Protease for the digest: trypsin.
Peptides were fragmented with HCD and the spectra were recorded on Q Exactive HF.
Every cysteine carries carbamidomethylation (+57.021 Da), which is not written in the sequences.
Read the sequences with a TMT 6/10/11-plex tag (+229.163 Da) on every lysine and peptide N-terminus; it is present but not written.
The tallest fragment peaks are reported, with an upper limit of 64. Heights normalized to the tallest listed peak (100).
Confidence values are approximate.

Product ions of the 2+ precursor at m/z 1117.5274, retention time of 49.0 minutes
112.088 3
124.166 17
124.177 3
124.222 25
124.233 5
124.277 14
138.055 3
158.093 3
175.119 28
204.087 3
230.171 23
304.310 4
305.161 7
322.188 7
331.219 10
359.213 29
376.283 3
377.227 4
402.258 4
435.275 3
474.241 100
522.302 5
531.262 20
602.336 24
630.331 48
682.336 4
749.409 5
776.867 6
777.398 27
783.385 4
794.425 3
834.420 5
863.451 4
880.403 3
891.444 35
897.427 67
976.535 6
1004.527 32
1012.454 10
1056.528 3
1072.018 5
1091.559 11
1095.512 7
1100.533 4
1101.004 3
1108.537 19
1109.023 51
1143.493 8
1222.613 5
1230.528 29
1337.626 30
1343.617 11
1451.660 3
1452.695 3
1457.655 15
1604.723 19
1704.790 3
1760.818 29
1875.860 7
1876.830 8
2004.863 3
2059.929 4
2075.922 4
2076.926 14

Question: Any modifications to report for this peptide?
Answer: None.

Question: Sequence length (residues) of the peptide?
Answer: It contains 17 residues.

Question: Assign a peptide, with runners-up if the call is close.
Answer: EDGVFNISMDNTCSLFR (secure, 99%)

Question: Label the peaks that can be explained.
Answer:
112.088: imm. R-17
158.093: y1-17
175.119: y1
230.171: tag ion
305.161: y2-17
322.188: y2
331.219: a1
359.213: b1
435.275: y3
474.241: b2
522.302: y4
531.262: b3
602.336: a4
630.331: b4
682.336: y5
749.409: a5
777.398: b5
783.385: y6
863.451: a6
880.403: y7-17
891.444: b6
897.427: y7
976.535: a7
1004.527: b7
1012.454: y8
1091.559: b8
1109.023: precursor-17^2+
1143.493: y9
1230.528: y10
1337.626: b10
1343.617: y11
1451.660: b11
1457.655: y12
1604.723: y13
1760.818: y15
2059.929: b16